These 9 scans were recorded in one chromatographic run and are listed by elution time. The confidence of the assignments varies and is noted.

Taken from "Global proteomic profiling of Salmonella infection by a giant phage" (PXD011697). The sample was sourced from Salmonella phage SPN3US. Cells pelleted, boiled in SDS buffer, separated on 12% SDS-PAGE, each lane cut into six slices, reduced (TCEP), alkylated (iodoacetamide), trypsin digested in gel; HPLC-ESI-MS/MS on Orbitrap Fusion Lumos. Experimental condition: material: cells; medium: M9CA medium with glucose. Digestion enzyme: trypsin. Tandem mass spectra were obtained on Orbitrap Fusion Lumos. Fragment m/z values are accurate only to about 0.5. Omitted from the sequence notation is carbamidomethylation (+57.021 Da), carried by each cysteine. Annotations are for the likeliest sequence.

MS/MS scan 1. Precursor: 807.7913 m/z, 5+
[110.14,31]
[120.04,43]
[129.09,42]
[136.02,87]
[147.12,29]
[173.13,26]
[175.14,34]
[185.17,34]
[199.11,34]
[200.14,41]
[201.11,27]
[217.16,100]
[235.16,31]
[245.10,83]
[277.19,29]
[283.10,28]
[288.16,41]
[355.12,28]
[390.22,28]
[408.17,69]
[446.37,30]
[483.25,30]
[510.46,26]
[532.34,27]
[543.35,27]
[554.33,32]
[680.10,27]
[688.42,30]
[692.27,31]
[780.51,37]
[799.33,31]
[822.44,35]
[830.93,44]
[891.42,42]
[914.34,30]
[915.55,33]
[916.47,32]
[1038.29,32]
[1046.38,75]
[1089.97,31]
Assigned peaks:
175.14,y1
288.16,y2
554.33,y4
688.42,y12²⁺
780.51,y14²⁺
830.93,y15²⁺
1046.38,y19²⁺
1089.97,y20²⁺
822.44,b9
1038.29,b11
891.42,b10-H2O
110.14,H immonium
120.04,F immonium
136.02,Y immonium
Putative peptide: YPTAGSSSASEAQPFYVNSPYGITLAHNGNLTNAHELR
ID confidence: good, 90%
Theoretical neutral mass: 4033.9195 Da
Measured neutral mass: 4033.920 Da

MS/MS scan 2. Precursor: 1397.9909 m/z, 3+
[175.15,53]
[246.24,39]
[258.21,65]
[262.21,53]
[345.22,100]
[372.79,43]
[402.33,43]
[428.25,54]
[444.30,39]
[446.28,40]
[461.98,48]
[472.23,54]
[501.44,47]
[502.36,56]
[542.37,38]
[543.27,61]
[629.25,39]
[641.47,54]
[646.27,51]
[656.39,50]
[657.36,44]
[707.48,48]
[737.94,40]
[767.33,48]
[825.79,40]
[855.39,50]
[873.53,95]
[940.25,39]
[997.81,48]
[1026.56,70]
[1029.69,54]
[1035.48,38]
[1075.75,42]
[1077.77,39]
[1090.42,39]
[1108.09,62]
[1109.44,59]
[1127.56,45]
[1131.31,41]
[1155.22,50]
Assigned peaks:
175.15,y1
1090.42,y10
258.21,b3
444.30,b5
629.25,b8
Putative peptide: VASGEAGGITQHIGAYHVETDNGM[Oxidation]ITFLDTPGHAAFTSM[Oxidation]R
ID confidence: tentative, 60%
Measured neutral mass: 4190.951 Da

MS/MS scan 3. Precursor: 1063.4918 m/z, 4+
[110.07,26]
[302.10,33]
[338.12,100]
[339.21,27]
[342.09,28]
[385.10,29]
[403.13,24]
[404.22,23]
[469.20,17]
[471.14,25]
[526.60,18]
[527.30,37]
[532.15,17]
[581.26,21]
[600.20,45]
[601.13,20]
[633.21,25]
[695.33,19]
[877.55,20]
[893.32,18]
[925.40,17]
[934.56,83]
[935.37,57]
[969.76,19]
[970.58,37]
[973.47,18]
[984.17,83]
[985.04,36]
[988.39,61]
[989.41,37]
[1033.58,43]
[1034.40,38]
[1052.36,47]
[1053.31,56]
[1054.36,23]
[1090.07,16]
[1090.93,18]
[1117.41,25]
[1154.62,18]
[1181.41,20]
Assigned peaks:
338.12,y2
581.26,y5
695.33,y6
1052.36,y9
526.60,y9²⁺
1181.41,y10
342.09,b3
471.14,b4
600.20,b5
877.55,b15²⁺
934.56,b17²⁺
984.17,b18²⁺
1033.58,b19²⁺
1090.07,b20²⁺
110.07,H immonium
601.13,b5 13C
Putative peptide: GFHEEPQVLHYDADDGGVVLQPGM[Oxidation]TFTIEPM[Oxidation]LNAGDYR
ID confidence: good, 90%
Theoretical neutral mass: 4249.9361 Da
Measured neutral mass: 4249.938 Da

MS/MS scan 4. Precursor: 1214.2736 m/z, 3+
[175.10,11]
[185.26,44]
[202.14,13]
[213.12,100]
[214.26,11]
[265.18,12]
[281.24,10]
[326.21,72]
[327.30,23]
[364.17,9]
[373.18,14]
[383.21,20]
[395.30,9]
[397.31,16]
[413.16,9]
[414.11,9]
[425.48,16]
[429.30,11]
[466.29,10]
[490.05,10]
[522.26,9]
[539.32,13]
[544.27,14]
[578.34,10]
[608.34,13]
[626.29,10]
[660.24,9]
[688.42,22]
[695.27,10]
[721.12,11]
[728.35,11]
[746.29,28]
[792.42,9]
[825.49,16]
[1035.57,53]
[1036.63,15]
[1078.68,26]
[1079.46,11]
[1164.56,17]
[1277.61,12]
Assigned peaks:
175.10,y1
373.18,y3
688.42,y5
825.49,y6
413.16,y6²⁺
1035.57,y8
1164.56,y9
1277.61,y10
721.12,y11²⁺
1078.68,y18²⁺
213.12,b2
326.21,b3
539.32,b5
626.29,b6
522.26,b5-NH3
608.34,b6-H2O
185.26,a2
397.31,a4
1036.63,y8 13C
Putative peptide: VILVNSNPATIM[Oxidation]TDPEMADATYIEPIHWEVVR
ID confidence: good, 85%
Other candidates: VILVNSNPATIMTDPEM[Oxidation]ADATYIEPIHWEVVR (speculative, 5%)
The fragments leave the site open.
Theoretical neutral mass: 3639.7953 Da
Measured neutral mass: 3639.799 Da

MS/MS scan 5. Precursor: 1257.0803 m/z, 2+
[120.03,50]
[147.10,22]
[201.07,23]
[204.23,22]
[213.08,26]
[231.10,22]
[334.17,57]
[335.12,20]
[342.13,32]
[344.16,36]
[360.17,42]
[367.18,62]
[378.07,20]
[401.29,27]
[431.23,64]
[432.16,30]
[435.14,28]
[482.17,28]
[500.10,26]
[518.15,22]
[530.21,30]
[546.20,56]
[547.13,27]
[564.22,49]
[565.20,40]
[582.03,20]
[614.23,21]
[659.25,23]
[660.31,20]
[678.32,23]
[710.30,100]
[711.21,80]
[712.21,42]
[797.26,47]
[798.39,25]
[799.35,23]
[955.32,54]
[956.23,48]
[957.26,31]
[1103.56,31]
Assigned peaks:
147.10,y1
204.23,y2
367.18,y3
482.17,y4
710.30,y6
797.26,y7
955.32,y9
231.10,b2
378.07,b3
564.22,b5
213.08,b2-H2O
360.17,b3-H2O
431.23,b4-H2O
546.20,b5-H2O
659.25,b6-H2O
120.03,F immonium
547.13,b5-H2O 13C
798.39,y7 13C
Putative peptide: ETFADIGQTLATYFGTSPMDYGK
ID confidence: good, 90%
Theoretical neutral mass: 2512.1468 Da
Measured neutral mass: 2512.146 Da

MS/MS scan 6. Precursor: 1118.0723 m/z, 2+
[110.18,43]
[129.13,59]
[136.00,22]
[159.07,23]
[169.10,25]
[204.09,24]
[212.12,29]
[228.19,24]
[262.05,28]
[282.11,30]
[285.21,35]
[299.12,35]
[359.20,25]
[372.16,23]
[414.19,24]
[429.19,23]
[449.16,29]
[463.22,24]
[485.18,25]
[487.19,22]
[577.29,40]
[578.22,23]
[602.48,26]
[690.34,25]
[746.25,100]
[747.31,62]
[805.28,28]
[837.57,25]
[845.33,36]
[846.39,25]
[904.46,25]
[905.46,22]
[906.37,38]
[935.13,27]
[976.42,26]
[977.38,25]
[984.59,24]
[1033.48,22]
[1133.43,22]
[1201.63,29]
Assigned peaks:
204.09,y2
449.16,y5
690.34,y8
228.19,b2
976.42,b10
1033.48,b11
837.57,b18²⁺
487.19,a5
602.48,b13²⁺ or y7-NH3
Putative peptide: KVSISTTMGAGVAVDQAGLSASAN
ID confidence: good, 90%
Theoretical neutral mass: 2234.1213 Da
Measured neutral mass: 2234.130 Da

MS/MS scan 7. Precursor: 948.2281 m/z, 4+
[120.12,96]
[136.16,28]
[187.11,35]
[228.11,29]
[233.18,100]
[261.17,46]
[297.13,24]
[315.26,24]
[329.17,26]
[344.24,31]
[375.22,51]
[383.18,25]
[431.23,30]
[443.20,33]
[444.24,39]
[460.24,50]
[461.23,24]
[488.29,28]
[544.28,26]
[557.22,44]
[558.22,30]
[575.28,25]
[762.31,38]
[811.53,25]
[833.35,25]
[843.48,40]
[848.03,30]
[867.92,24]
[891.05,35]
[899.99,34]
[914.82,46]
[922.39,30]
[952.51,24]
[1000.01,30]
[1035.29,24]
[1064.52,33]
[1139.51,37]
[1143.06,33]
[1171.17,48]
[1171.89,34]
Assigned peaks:
762.31,y7
833.35,y8
843.48,y16²⁺
899.99,y17²⁺
1000.01,y19²⁺
1064.52,y20²⁺
1171.17,y23²⁺
848.03,y25³⁺
891.05,y26³⁺
914.82,y27³⁺
1035.29,y30³⁺
261.17,b2
375.22,b4
488.29,b5
575.28,b6
228.11,y2-H2O
233.18,a2
952.51,y9-H2O or y28³⁺
1139.51,y33³⁺ or b34³⁺
120.12,F immonium
Putative peptide: FLGGLSLFTLAESLGGVESLISHAATM[Oxidation]THAGM[Oxidation]SPQAR
ID confidence: firm, 99%
Theoretical neutral mass: 3788.8866 Da
Measured neutral mass: 3788.883 Da

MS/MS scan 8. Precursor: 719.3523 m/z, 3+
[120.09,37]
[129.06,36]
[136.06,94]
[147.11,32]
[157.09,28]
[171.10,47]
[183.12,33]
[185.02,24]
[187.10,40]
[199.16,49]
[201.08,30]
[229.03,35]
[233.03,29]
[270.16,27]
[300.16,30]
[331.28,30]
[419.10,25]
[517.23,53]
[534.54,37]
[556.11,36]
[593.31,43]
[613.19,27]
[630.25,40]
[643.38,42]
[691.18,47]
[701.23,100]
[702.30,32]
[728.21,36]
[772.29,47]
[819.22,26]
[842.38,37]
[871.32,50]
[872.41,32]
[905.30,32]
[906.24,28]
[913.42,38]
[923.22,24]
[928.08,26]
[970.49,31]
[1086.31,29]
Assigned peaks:
147.11,y1
728.21,y14²⁺
913.42,y18²⁺
970.49,y19²⁺
331.28,b3
517.23,b5
630.25,b6
701.23,b7
691.18,b13²⁺
129.06,y1-H2O
702.30,b7 13C
Putative peptide: CGIGEIAIPENEPGSSIMPGK
ID confidence: good, 90%
Theoretical neutral mass: 2155.0289 Da
Measured neutral mass: 2155.035 Da

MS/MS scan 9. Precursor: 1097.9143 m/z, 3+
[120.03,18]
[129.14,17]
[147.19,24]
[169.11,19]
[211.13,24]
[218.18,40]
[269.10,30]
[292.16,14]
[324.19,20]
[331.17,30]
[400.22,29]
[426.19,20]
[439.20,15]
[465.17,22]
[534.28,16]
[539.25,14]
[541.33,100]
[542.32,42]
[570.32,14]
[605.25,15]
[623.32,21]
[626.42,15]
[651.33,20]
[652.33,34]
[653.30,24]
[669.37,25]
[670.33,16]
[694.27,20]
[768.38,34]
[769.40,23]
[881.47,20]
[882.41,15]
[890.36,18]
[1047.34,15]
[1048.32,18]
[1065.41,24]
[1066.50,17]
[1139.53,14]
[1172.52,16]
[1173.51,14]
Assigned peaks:
147.19,y1
218.18,y2
331.17,y3
541.33,y5
669.37,y6
768.38,y7
881.47,y8
1172.52,y10
1065.41,b9
129.14,y1-H2O
426.19,y4-H2O
651.33,y6-H2O
652.33,y6-NH3
1047.34,b9-H2O
1048.32,b9-NH3
120.03,F immonium
542.32,y5 13C
1066.50,b9 13C
1173.51,y10 13C
Putative peptide: LSNSWFCGLPGNPVSAALTFYQLVQPLLAK
ID confidence: good, 90%
Theoretical neutral mass: 3290.7162 Da
Measured neutral mass: 3290.721 Da